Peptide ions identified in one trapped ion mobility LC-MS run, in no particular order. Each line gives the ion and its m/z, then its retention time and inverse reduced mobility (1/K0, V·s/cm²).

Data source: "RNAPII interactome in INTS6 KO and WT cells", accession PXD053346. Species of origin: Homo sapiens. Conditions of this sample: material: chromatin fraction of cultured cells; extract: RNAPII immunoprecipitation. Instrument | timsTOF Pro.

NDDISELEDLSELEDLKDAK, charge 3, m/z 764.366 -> 1/K0 0.983, RT 35.5 min
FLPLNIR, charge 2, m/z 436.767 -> 1/K0 0.806, RT 29.0 min
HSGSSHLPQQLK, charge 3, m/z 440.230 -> 1/K0 0.761, RT 8.2 min
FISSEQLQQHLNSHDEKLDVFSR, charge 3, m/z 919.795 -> 1/K0 1.040, RT 26.2 min
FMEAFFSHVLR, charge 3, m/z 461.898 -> 1/K0 0.777, RT 36.0 min
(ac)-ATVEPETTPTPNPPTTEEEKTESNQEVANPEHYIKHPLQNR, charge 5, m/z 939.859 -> 1/K0 0.976, RT 22.5 min
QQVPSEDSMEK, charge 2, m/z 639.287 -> 1/K0 0.880, RT 11.1 min
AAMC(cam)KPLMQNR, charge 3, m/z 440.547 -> 1/K0 0.747, RT 11.4 min
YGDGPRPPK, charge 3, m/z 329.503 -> 1/K0 0.707, RT 7.1 min
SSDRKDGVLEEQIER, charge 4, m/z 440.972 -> 1/K0 0.753, RT 13.9 min
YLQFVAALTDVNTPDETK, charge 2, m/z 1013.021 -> 1/K0 1.148, RT 37.9 min
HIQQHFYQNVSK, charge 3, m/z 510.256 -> 1/K0 0.810, RT 10.8 min
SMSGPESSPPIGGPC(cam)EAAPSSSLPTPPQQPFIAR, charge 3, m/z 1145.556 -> 1/K0 1.037, RT 32.0 min
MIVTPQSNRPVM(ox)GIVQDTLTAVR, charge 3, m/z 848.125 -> 1/K0 0.968, RT 31.3 min
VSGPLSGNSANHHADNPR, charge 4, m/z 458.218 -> 1/K0 0.781, RT 7.9 min
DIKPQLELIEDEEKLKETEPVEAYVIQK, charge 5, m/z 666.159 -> 1/K0 0.899, RT 33.0 min
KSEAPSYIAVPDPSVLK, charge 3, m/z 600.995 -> 1/K0 0.925, RT 27.3 min
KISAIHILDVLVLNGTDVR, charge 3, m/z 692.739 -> 1/K0 0.885, RT 40.4 min
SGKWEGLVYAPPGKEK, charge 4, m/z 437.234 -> 1/K0 0.766, RT 18.9 min
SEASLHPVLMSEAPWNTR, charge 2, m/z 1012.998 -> 1/K0 1.115, RT 29.2 min
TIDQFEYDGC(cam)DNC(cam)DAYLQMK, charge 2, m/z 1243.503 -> 1/K0 1.241, RT 29.3 min
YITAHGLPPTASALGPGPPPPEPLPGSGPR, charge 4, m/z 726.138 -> 1/K0 0.983, RT 28.7 min
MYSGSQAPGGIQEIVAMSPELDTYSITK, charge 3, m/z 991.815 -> 1/K0 1.026, RT 41.1 min
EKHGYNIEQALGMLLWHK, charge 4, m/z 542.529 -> 1/K0 0.800, RT 39.0 min
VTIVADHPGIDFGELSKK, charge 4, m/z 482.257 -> 1/K0 0.787, RT 25.8 min
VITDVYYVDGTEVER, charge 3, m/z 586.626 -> 1/K0 0.861, RT 25.4 min
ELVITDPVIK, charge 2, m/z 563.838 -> 1/K0 0.882, RT 28.3 min
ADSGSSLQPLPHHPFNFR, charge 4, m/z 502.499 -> 1/K0 0.819, RT 22.4 min
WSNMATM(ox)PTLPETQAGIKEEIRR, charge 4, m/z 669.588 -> 1/K0 0.887, RT 25.3 min
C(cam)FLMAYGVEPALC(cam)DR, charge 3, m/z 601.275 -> 1/K0 0.887, RT 34.8 min
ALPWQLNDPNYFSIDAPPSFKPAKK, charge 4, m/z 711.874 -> 1/K0 0.877, RT 34.7 min
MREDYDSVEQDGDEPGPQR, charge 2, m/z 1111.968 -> 1/K0 1.125, RT 13.9 min
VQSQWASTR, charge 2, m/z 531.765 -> 1/K0 0.829, RT 11.6 min